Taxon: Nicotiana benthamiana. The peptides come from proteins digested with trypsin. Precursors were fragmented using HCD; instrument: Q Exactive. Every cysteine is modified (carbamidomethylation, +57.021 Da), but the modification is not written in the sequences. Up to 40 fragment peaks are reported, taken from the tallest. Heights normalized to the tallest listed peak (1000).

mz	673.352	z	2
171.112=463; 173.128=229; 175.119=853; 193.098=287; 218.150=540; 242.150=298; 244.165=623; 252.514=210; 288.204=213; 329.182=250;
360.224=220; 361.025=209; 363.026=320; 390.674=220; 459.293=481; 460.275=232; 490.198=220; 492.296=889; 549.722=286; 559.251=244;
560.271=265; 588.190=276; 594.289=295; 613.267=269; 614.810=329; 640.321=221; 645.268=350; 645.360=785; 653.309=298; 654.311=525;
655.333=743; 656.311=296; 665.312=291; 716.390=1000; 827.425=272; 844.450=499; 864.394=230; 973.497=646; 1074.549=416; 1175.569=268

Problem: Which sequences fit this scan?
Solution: VATTEQAGVEAAAK [0.99]

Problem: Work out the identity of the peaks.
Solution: b2 171.112 | y2 218.150 | a3 244.165 | y4 360.224 | y13-H2O²⁺ 614.810 | y7 645.360 | y8 716.390 | y9-NH3 827.425 | y9 844.450 | y10 973.497 | y11 1074.549 | y12 1175.569

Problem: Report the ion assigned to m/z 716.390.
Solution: The ion y8 gives the peak at m/z 716.390; it corresponds to the last 8 residues (AGVEAAAK), charge 1+.

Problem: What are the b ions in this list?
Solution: b2.

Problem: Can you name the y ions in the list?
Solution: y2, y4, y7, y8, y9, y10, y11 and y12.

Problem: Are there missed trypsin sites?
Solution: No site was missed.